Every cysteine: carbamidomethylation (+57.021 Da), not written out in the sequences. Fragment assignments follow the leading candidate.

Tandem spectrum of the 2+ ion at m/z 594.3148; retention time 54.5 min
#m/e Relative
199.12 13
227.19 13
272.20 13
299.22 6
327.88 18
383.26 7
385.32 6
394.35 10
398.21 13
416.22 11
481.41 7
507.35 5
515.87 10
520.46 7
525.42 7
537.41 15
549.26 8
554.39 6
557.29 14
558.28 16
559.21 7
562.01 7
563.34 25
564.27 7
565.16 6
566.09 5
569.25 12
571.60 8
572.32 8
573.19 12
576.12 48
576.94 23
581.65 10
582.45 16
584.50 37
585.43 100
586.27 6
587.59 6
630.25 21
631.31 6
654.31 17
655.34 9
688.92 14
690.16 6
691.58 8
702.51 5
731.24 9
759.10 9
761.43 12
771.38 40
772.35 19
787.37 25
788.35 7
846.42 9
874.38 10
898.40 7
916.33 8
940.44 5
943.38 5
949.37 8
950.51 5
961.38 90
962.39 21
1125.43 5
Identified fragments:
y2 +PR	272.20
y3 +L	385.32
y5 +ST	573.19
y6 +G	630.25
y7 +T	731.24
y8 +D	846.42
y9 +D	961.38
y9^2+	481.41
b2 +II	227.19
b5 +DDT	558.28
b9	916.33
y9-H2O	943.38
b9-H2O	898.40
a2	199.12
parent-H2O^2+	585.43
b5 13C	559.21
y6 13C	631.31
y9 13C	962.39
Likeliest peptide: IIDDTGSTLPR
Assignment confidence: confident
Not ruled out: n/a
PTMs: none
Molecular formula: C50H86N14O19
Monoisotopic mass: 1186.6194 Da
Mass error: -3.6 ppm
Intensity explained: 39%
Backbone bonds with an ion: 7 of 10
Residues the ladder does not order: S7-T8, P10-R11

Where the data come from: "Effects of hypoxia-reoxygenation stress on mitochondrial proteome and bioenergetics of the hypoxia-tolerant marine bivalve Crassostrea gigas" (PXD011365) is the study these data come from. The biological material was derived from Magallana gigas. Sample conditions: material: gill mitochondria; extract: phosphoprotein-enriched mitochondrial proteins. Enzyme: trypsin. The peptide ions were fragmented by CID. Fragment m/z values are accurate only to about 0.5.